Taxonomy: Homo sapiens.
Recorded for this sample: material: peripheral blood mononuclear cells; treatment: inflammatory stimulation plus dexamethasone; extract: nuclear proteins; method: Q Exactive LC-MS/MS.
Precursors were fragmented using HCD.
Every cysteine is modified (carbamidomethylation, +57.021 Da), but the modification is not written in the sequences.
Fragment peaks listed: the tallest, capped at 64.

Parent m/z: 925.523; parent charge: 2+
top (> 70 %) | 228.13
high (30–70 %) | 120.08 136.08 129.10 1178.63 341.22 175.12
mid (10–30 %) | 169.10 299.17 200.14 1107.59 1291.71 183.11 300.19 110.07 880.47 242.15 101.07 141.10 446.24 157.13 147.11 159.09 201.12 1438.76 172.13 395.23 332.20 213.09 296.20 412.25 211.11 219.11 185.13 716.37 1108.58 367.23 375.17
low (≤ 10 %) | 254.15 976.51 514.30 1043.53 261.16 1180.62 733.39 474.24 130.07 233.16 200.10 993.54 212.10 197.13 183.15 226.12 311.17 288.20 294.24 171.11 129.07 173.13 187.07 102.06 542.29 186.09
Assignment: LNLAFIANLFNRYPAL
Posterior probability: 99%
Other possibilities: none
Modified residues: none; Theoretical neutral mass: 1849.0250 Da; Share of listed intensity explained: 56%; Backbone bonds with an ion: 9 of 15; Protein: Plastin-2 (LCP1, P13796); Protein positions: 362-377; Protein's organism: Homo sapiens; Measured neutral mass: 1849.031 Da; Order not fixed by the main ion series: L1-N2, N8-L9, N11-Y13, P14-L16
Matched peaks:
300.19: y3
733.39: y6
880.47: y7
1107.59: y9
1178.63: y10
1291.71: y11
228.13: b2
341.22: b3
412.25: b4
185.13: y2-H2O
716.37: y6-NH3
211.11: b2-NH3
395.23: b4-NH3
542.29: b5-NH3
200.14: a2
141.10: internal PA-CO
169.10: internal PA
186.09: internal AN
219.11: internal AF
233.16: internal FI-CO
261.16: internal FI
299.17: internal NLA
332.20: internal LAF
446.24: internal NLAF
120.08: imm. F
136.08: imm. Y